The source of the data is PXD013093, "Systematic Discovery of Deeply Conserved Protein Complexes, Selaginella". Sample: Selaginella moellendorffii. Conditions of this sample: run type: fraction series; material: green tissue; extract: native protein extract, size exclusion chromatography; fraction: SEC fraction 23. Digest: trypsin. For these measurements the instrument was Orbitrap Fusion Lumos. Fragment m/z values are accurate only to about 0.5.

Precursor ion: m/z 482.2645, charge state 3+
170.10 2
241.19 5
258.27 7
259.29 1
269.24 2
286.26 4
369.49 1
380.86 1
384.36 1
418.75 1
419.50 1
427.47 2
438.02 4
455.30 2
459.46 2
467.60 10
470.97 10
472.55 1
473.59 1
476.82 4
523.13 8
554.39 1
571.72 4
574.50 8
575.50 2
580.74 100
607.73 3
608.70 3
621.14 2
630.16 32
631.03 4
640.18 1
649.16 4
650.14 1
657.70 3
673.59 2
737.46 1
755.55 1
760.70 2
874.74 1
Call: WVDAVNSVDAIKK (very strong, 99%)
PTMs: none
Intensity explained: 65%
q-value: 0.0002
Precursor neutral mass: 1443.772 Da
Ions assigned:
580.74 y11++
630.16 y12++
574.50 y5
523.13 y10++
438.02 y8++
286.26 b2
575.50 y5 iso1
673.59 y6